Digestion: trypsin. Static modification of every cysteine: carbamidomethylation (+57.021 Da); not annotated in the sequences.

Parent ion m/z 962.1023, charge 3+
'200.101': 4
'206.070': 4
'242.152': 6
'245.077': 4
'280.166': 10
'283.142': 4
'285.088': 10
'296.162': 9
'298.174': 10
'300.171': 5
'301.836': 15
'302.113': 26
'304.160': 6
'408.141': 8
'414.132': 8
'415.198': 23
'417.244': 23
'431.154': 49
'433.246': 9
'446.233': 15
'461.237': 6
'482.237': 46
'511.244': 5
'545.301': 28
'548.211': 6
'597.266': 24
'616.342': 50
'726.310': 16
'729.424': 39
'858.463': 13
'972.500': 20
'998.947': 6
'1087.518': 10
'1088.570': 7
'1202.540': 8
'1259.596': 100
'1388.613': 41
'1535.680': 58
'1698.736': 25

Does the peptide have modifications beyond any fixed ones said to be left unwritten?
Yes, report cyclisation to pyroglutamate on the N-terminus.

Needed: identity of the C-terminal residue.
R, arginine.

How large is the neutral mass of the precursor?
Result 2883.285 Da; calc: (m/z − 1.00728) × 3.

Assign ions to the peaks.
y11 = 1259.596, y13 = 1535.680, y5 = 616.342, int(WDE) = 431.154, b4 = 482.237, y12 = 1388.613, y6 = 729.424, y4 = 545.301, int(WD) = 302.113, y14 = 1698.736, b5 = 597.266, y3 = 417.244, int(IWD) = 415.198, y8 = 972.500, b6 = 726.310, y7 = 858.463, int(PSL) = 298.174, y9 = 1087.518, int(PSL-H2O) = 280.166, b3 = 296.162, int(DEY) = 408.141, y10 = 1202.540, y2 = 304.160, int(YPSL) = 461.237, int(IW) = 300.171, int(DE) = 245.077, int(AQ) = 200.101

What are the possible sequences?
1. (-17.03)-QAIWDEYPSLYFEGDDNELAQLER, 99%

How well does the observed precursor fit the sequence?
The computed m/z is 962.1031; the error is therefore -0.9 ppm.